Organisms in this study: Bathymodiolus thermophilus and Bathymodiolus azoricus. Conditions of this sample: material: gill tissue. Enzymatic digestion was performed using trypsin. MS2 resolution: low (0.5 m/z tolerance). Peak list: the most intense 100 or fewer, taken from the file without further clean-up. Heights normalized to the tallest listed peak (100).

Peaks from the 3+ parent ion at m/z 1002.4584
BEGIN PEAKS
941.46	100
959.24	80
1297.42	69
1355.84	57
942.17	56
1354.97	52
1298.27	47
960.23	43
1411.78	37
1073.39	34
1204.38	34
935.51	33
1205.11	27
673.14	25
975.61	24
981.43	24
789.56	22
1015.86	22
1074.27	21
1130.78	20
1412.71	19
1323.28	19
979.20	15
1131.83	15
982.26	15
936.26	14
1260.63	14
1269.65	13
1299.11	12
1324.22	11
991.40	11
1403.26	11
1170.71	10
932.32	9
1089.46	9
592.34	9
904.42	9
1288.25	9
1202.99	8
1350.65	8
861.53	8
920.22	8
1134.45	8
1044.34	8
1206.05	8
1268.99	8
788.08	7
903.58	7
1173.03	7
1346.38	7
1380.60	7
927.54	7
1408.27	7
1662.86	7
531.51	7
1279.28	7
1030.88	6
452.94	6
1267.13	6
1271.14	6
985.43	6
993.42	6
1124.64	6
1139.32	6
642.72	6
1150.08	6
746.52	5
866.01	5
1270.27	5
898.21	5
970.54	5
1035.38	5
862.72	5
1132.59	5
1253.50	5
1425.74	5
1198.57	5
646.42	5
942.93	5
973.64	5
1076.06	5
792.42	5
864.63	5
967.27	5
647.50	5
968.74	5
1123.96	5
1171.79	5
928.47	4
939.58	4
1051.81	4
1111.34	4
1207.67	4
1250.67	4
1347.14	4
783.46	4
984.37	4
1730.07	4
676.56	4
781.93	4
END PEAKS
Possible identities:
- AILDGEM(+15.99)DDLPEQAFYMM(+15.99)GSIDEVRK, 50%
- AILDGEM(+15.99)DDLPEQAFYM(+15.99)MGSIDEVRK, 50%
The doubt is over which residue is modified.
Fragment ions, assuming the first: [(531.51, "y4"), (646.42, "y5"), (673.14, "y11^2"), (781.93, "y13^2"), (861.53, "b8"), (862.72, "b8 isotope"), (941.46, "y24^3"), (959.24, "y16^2"), (1015.86, "y17^2"), (1073.39, "y18^2"), (1089.46, "b10"), (1123.96, "b20^2"), (1130.78, "y19^2"), (1204.38, "y20^2"), (1288.25, "y22-18^2"), (1297.42, "y22^2"), (1354.97, "y23^2")]